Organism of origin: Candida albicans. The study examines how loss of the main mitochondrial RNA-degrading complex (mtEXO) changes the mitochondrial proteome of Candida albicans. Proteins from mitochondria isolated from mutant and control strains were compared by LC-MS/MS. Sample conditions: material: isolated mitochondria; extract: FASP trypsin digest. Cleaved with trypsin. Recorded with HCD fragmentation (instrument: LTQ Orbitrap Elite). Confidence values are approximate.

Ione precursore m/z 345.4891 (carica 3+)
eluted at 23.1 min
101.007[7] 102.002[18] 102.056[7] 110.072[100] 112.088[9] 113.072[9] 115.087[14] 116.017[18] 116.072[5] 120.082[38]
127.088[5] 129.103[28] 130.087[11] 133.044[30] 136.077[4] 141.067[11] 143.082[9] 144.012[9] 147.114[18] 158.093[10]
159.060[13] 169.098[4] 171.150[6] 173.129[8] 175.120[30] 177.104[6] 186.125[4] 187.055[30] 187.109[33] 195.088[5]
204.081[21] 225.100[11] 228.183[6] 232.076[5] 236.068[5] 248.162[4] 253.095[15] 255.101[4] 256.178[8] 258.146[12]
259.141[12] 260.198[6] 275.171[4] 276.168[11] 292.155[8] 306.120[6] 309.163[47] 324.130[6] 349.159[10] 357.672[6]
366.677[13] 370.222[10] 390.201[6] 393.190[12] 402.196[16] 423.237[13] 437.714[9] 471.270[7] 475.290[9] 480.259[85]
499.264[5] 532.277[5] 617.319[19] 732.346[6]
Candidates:
  C[Carbamidomethyl]AADHGFTR - very high
Mods: carbamidomethylation on C1
Chemical formula: C42H63N15O14S
Precursor error: +5.3 ppm
Share of listed intensity explained: 60%
Bonds covered: 8 of 8
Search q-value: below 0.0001
Protein: Acetyl-CoA acetyltransferase (ERG10, A0A1D8PH52)
Residues: 166-174
Protein's organism: Candida albicans
Peak labels: 110.072 -> immonium H, 112.088 -> immonium R-NH3, 115.087 -> internal-AA-CO, 120.082 -> immonium F, 133.044 -> a(1), 143.082 -> internal-AA, 158.093 -> y(1)-NH3, 175.120 -> y(1), 195.088 -> internal-HG, 204.081 -> a(2), 225.100 -> internal-DH-CO, 232.076 -> b(2), 253.095 -> internal-DH, 259.141 -> y(2)-NH3, 276.168 -> y(2), 309.163 -> y(5)²⁺, 324.130 -> internal-ADH, 357.672 -> y(6)-H2O²⁺, 366.677 -> y(6)²⁺, 393.190 -> y(7)-H2O²⁺, 402.196 -> y(7)²⁺, 423.237 -> y(3), 437.714 -> y(8)²⁺, 480.259 -> y(4), 617.319 -> y(5), 732.346 -> y(6)